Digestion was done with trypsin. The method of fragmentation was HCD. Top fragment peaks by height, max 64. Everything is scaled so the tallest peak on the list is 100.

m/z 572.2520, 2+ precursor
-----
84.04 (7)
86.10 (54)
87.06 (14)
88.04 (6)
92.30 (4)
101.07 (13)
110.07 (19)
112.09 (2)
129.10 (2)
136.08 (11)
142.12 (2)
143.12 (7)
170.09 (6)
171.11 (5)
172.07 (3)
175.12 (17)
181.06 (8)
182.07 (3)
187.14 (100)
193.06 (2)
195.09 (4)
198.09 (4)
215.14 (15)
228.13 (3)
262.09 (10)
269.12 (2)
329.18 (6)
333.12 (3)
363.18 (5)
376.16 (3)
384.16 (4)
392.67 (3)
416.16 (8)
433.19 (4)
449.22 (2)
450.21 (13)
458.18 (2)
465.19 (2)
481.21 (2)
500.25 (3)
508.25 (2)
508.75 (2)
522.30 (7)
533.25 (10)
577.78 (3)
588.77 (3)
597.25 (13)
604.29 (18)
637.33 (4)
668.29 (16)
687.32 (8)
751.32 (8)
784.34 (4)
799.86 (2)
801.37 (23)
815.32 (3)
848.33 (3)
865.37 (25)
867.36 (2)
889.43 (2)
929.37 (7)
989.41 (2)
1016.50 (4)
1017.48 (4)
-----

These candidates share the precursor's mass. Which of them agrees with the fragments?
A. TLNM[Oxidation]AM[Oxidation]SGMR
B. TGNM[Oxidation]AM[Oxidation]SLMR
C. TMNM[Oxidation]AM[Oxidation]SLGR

Pick A, TLNM[Oxidation]AM[Oxidation]SGMR.

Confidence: confident, 99%
Fragment ions:
- 175.12: y_1
- 363.18: y_3
- 450.21: y_4
- 597.25: y_5
- 668.29: y_6
- 815.32: y_7
- 929.37: y_8
- 465.19: y_8++
- 215.14: b_2
- 329.18: b_3
- 433.19: y_4-NH3
- 533.25: y_5-CH4SO
- 604.29: y_6-CH4SO
- 751.32: y_7-CH4SO
- 865.37: y_8-CH4SO
- 187.14: a_2
- 228.13: internal LN
- 262.09: internal NM[Oxidation]
- 333.12: internal NM[Oxidation]A
- 86.10: imm L/I
- 87.06: imm N
- 112.09: imm R-NH3